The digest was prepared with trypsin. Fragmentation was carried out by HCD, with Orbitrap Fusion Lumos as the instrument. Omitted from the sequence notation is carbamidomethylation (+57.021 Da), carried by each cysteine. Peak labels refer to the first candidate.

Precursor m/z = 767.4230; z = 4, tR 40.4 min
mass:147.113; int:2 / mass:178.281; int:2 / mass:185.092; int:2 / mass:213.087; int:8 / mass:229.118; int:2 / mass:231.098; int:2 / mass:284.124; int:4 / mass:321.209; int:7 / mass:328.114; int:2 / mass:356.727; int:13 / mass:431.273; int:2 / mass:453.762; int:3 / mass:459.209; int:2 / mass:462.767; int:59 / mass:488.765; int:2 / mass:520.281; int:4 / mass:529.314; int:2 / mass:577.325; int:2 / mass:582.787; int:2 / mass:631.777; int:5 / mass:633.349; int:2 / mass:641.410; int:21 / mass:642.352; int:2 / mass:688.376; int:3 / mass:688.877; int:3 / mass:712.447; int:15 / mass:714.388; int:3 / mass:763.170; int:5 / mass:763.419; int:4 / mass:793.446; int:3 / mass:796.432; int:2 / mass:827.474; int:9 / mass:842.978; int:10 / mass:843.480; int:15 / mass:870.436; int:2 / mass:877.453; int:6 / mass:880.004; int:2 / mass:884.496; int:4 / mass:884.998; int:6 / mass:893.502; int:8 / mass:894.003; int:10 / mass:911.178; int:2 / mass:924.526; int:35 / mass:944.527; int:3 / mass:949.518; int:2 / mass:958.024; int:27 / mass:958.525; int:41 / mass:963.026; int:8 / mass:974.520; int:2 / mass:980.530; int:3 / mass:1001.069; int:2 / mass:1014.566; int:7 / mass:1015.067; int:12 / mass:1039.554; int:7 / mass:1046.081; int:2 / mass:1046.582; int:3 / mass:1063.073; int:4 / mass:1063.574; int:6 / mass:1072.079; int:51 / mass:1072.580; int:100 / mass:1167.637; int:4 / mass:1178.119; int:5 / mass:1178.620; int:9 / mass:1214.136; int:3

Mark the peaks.
147.113 is y1 +K, 431.273 is y3 +RQ, 641.410 is y5 +PI, 321.209 is y5^2, 712.447 is y6 +A, 356.727 is y6^2, 827.474 is y7 +D, 924.526 is y8 +P, 462.767 is y8^2, 1039.554 is y9 +D, 520.281 is y9^2, 1046.081 is y19^2, 714.388 is b6, 877.453 is b7 +Y, 488.765 is b8^2 +V, 688.376 is b12^2, 793.446 is b14^2 +PL, 842.978 is b15^2 +V, 893.502 is b16^2 +T, 958.024 is b17^2 +E, 1014.566 is b18^2 +L, 1072.079 is b19^2 +D, 1178.119 is b21^2 +PD, 453.762 is y8-H2O^2, 884.496 is b16-H2O^2, 949.518 is b17-NH3^2, 1063.073 is b19-H2O^2, 1063.574 is b19-NH3^2, 763.170 is p-NH3^4, 185.092 is internal DP-CO, 213.087 is internal DP, 229.118 is internal LD, 231.098 is internal TE, 284.124 is internal PDA, 328.114 is internal DPD, 459.209 is internal TELD, 688.877 is b12^2+i, 763.419 is p-NH3^4+i, 843.480 is b15^2+i, 884.998 is b16-H2O^2+i, 894.003 is b16^2+i, 958.525 is b17^2+i, 1015.067 is b18^2+i, 1046.582 is y19^2+i, 1072.580 is b19^2+i, 1178.620 is b21^2+i

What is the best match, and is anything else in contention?
QRQLTSYVGSVRPLVTELDPDAPIRQK
Chance of being right: 0.99
Competing matches: n/a